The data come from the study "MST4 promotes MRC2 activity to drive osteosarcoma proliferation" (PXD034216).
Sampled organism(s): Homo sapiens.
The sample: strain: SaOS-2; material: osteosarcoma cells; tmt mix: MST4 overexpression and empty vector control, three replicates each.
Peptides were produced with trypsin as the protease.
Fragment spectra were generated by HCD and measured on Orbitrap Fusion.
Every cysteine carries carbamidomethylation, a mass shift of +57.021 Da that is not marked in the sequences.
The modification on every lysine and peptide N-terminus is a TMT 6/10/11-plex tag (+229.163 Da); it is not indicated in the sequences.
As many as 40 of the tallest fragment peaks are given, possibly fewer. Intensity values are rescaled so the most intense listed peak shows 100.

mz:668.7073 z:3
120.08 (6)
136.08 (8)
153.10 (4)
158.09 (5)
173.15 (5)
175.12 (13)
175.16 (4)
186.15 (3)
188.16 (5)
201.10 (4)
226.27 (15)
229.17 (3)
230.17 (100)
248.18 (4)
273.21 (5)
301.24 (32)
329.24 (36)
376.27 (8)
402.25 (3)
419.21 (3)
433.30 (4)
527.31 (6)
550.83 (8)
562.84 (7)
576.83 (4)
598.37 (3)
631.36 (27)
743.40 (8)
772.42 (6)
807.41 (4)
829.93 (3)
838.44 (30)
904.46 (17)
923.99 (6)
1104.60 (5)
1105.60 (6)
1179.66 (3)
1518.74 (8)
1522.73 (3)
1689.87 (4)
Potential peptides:
* VPMADKPGNTVNFR, 0.90
Modified residues: only the fixed ones; Theoretical neutral mass: 2003.1028 Da; Bonds covered: 5 of 13; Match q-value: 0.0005; From protein: Eukaryotic translation initiation factor 4 gamma 3 (EIF4G3, O43432); Species: Homo sapiens; Measured neutral mass: 2003.100 Da; Stretches of unproven order: P2-D5, G8-F13
Annotation: 175.12 -> y1; 807.41 -> y7; 904.46 -> y8; 631.36 -> y9^2+; 838.44 -> y13^2+; 329.24 -> b1; 743.40 -> b5; 550.83 -> b6^2+; 158.09 -> y1-NH3; 419.21 -> y3-NH3; 829.93 -> y13-NH3^2+; 301.24 -> a1; 772.42 -> PMADK internal; 120.08 -> F immonium; 230.17 -> cleaved tag